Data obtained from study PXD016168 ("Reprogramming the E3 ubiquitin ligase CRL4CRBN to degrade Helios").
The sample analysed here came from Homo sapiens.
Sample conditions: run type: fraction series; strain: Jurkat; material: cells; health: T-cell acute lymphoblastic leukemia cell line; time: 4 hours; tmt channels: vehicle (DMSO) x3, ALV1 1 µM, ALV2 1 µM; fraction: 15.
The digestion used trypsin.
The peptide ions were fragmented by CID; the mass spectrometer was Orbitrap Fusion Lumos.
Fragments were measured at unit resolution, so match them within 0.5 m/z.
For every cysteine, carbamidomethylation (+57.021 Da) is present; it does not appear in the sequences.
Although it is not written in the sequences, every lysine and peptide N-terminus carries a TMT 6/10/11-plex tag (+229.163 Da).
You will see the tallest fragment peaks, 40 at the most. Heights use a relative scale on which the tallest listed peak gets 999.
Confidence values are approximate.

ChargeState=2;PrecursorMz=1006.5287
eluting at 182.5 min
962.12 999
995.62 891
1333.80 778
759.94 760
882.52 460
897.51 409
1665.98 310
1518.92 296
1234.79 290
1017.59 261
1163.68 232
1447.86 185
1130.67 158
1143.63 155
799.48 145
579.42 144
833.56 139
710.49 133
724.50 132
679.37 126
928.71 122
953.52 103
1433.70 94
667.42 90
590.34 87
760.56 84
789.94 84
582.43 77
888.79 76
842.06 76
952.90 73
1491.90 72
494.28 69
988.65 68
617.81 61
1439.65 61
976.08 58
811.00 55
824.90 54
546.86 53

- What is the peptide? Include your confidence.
  1. HLVMGDIPAAVNAFQEA [99%]

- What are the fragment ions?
  y4 494.28; b8++ 546.86; b3 579.42; b9++ 582.43; b10++ 617.81; b11++ 667.42; y6 679.37; b4 710.49; b12++ 724.50; b13++ 759.94; b14++ 833.56; b6 882.52; b15++ 897.51; b16++ 962.12; b7 995.62; y10 1017.59; y11 1130.67; b9 1163.68; b10 1234.79; b11 1333.80; y14 1433.70; b12 1447.86; b13 1518.92; b14 1665.98

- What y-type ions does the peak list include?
  y4, y6, y10, y11 and y14.